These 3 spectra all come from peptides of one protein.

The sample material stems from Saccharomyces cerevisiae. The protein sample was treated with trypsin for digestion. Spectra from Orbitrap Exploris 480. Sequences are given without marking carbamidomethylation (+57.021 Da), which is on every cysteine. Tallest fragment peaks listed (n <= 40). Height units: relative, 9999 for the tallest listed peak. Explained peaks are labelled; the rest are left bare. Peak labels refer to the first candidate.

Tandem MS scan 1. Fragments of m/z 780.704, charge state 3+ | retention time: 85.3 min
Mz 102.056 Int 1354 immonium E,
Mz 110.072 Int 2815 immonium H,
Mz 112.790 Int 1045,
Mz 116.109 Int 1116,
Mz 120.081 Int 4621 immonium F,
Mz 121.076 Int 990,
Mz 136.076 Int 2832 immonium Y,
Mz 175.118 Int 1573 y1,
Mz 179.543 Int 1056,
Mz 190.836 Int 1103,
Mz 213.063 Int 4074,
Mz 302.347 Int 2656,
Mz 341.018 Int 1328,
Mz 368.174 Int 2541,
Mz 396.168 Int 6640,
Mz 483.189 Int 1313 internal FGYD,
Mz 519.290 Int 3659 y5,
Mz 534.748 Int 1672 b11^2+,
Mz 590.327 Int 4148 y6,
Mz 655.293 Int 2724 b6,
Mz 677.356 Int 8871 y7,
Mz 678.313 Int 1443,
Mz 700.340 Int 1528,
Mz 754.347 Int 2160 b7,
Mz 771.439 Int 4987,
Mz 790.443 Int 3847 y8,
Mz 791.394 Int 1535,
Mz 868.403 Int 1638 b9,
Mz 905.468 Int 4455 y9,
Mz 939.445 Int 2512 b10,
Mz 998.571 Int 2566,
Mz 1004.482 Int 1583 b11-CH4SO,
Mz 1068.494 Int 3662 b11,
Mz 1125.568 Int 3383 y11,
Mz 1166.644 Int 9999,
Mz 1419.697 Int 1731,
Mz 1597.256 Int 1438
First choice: M(+15.99)AHEGIVGGAEFGYDISAGSISR
ID confidence: confident, 98%

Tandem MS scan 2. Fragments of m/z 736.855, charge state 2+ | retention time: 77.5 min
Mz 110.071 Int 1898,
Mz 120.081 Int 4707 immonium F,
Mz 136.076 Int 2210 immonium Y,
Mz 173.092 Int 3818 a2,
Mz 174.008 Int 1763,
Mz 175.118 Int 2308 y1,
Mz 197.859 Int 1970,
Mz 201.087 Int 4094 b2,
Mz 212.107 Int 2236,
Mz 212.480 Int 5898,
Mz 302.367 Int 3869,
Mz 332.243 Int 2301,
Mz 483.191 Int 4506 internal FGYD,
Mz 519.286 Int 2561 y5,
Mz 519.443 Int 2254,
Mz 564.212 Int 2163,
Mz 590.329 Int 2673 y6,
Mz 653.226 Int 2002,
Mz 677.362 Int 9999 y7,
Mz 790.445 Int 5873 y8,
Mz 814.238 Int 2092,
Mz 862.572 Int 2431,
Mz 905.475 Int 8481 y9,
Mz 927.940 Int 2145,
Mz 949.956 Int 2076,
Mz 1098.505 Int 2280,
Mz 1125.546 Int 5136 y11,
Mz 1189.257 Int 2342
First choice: AEFGYDISAGSISR
ID confidence: confident, 99%

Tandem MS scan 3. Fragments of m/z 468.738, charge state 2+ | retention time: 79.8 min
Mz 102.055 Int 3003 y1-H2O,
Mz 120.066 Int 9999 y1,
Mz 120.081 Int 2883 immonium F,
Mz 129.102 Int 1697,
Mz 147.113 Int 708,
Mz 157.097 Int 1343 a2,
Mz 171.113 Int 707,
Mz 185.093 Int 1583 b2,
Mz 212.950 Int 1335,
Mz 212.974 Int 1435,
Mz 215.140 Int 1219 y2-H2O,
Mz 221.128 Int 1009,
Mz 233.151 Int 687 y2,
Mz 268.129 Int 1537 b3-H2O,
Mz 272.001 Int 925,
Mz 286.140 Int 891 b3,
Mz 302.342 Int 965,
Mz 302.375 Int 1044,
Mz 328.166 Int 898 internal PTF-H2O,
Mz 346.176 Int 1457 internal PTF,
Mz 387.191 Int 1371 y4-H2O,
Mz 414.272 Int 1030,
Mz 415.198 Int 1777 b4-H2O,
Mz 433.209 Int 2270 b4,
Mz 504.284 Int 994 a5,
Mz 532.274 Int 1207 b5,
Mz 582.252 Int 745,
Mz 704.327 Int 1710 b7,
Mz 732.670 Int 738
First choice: SPTFVGDLT
ID confidence: confident, 99%

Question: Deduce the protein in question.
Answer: Non-selective voltage-gated ion channel 1 (POR1, P04840).

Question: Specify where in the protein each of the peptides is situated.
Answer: SPTFVGDLT (133-141), MAHEGIVGGAEFGYDISAGSISR (142-164), AEFGYDISAGSISR (151-164).

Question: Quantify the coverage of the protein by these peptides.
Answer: 32 of 283 residues; coverage 11%.